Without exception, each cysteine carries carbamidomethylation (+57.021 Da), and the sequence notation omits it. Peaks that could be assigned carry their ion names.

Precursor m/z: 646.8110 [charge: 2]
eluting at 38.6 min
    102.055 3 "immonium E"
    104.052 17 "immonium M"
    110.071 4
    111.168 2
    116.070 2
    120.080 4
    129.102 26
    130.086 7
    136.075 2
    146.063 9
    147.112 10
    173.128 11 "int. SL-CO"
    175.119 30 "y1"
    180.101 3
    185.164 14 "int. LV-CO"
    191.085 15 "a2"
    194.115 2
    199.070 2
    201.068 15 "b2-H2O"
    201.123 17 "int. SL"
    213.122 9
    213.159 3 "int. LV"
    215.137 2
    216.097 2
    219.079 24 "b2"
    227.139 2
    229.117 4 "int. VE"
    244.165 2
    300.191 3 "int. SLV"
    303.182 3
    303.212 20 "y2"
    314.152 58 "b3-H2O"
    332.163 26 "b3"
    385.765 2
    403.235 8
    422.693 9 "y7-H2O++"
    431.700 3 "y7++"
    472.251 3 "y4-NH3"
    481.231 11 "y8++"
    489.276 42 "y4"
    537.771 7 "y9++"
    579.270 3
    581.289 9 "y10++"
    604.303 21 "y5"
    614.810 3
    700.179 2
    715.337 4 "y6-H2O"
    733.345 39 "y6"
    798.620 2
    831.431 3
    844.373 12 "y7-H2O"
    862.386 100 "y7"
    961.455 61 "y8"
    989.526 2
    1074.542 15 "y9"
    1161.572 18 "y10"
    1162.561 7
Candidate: MSLVEEDGEKR - near certain
Modifications: none
Formula: C52H89N15O21S
Calculated mass: 1291.6078 Da
Matched intensity: 83%
Backbone bonds with an ion: 9 of 10
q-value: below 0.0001
Taxon: Mytilus edulis
Neutral mass: 1291.607 Da
Residues the ladder does not order: G8-E9

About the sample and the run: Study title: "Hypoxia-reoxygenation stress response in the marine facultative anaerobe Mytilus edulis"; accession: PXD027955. Sample organism: Mytilus edulis. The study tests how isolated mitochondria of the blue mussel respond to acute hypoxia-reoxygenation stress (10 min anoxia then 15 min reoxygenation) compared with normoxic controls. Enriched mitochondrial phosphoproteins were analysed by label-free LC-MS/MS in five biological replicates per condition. The sample: material: digestive gland mitochondria; extract: phosphoprotein enrichment; treatment: normoxic control. Cleavage enzyme: trypsin. The measurements were made on Q Exactive.